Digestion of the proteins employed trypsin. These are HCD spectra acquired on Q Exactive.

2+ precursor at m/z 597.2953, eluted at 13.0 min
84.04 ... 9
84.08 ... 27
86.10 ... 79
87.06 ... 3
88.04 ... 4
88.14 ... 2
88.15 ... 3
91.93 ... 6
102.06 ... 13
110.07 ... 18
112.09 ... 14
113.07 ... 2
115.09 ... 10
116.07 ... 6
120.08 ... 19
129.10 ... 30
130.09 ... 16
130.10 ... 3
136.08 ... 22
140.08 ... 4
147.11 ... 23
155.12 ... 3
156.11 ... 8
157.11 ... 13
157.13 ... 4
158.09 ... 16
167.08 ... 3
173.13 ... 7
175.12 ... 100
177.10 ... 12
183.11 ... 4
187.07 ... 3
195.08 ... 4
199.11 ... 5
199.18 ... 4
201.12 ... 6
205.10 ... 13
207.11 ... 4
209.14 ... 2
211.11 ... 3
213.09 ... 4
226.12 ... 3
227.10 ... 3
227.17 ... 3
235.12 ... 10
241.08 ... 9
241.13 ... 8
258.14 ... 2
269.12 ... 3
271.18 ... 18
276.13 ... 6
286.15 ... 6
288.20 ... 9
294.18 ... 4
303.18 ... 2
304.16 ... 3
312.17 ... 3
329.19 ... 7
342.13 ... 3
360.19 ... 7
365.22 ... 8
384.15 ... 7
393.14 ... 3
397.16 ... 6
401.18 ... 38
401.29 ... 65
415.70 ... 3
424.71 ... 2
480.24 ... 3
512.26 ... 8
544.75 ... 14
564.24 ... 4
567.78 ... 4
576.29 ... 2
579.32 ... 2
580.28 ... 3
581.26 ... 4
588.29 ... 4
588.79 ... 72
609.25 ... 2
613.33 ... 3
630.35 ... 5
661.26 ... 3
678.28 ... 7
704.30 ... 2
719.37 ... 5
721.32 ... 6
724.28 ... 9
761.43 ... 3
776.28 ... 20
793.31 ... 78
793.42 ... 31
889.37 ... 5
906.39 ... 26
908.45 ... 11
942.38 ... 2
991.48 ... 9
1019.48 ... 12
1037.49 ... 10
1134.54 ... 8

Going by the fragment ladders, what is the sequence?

The precursor sits at m/z 597.2953 with charge 2+, so the neutral mass is 1192.576 Da.

Here is the y series, read from the C-terminus and starting from water plus a proton (19.018):
y1 175.12: +156.10 = R
y2 288.20: +113.08 = L/I
y3 401.29: +113.09 = L/I
y5 630.35: +229.06 = perhaps D + N (order unknown)
y6 793.42: +163.07 = Y
y7 908.45: +115.03 = D
y8 1037.49: +129.04 = E
Last y -> MH+ (whole peptide): 156.09 = R

For the b series, read from the N-terminus and start from a proton (1.007):
b2 286.15: +285.14 = perhaps E + R, or V + W (order unknown)
b3 401.18: +115.03 = D
b4 564.24: +163.06 = Y
b5 678.28: +114.04 = N
b6 793.31: +115.03 = D
b7 906.39: +113.08 = L/I
b8 1019.48: +113.09 = L/I
What is left from the last b ion to MH+ less water: 156.09 = R

The matched peptide is REDYNDIIR, calculated mass 1192.584 Da. The ladders do not distinguish L from I.

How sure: very likely
Ions assigned: y1+ at 175.12, y2+ at 288.20, y3+ at 401.29, y5+ at 630.35, y6+ at 793.42, y7+ at 908.45, y8+ at 1037.49, b2+ at 286.15, b3+ at 401.18, b4+ at 564.24, b5+ at 678.28, b6+ at 793.31, b6++ at 397.16, b7+ at 906.39, b8+ at 1019.48, y1-H2O+ at 157.11, y1-NH3+ at 158.09, y2-NH3+ at 271.18, y5-NH3+ at 613.33, b2-NH3+ at 269.12, b3-NH3+ at 384.15, b5-NH3+ at 661.26, b6-NH3+ at 776.28, b7-NH3+ at 889.37, a8+ at 991.48, precursor-H2O++ at 588.29, precursor-NH3++ at 588.79, int II-CO at 199.18, int II at 227.17, int DYN at 393.14, imm. E-H2O at 84.04, imm. L/I at 86.10, imm. N at 87.06, imm. D at 88.04, imm. E at 102.06, imm. R-NH3 at 112.09, imm. Y at 136.08